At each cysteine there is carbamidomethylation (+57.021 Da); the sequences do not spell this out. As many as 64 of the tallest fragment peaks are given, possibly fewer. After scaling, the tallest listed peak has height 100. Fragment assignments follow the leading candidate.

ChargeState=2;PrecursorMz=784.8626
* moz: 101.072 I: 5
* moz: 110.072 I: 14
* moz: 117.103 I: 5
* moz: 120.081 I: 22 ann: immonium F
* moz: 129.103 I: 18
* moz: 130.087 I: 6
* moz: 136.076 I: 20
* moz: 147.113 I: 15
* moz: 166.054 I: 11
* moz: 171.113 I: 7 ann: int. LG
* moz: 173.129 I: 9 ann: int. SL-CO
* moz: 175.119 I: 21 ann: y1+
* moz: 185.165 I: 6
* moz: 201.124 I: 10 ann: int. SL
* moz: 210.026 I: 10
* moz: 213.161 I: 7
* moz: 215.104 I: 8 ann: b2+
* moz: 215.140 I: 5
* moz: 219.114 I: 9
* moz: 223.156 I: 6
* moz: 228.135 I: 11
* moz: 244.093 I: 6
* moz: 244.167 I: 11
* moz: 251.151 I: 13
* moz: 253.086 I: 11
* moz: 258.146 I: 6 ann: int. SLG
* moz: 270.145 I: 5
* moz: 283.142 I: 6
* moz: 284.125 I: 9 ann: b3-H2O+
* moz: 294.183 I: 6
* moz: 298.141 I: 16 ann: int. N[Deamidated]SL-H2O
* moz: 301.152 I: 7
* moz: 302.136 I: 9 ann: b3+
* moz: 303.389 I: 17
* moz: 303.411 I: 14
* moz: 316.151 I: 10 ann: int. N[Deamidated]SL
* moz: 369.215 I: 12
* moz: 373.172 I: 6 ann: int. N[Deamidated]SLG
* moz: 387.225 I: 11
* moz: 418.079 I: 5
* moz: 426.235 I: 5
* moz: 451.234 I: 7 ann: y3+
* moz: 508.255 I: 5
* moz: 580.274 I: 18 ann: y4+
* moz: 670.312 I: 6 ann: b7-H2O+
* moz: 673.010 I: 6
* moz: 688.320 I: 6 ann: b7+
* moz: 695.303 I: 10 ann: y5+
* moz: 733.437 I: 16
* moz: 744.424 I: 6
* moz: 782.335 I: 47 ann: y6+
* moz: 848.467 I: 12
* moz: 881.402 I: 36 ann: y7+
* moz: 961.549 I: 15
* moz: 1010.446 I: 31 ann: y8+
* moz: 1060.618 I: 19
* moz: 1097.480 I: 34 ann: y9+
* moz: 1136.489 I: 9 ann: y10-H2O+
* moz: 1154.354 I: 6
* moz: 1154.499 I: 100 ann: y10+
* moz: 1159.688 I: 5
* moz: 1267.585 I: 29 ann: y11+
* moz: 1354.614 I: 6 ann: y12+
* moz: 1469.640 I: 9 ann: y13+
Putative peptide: VN[Deamidated]SLGSEVSDEFER
Estimated confidence: 0.99
Calculated monoisotopic mass: 1567.7002 Da
Precursor mass error: +6.7 ppm
Share of listed intensity explained: 57%
Cleavages seen: 12 of 13
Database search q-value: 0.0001
Species: Drosophila melanogaster

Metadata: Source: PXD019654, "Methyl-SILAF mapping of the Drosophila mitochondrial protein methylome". Sample from Drosophila melanogaster. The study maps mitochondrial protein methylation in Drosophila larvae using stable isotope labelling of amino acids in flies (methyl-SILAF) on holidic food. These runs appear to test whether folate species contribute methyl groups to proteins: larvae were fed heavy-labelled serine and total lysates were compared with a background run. The protease here was trypsin. Fragmentation | HCD.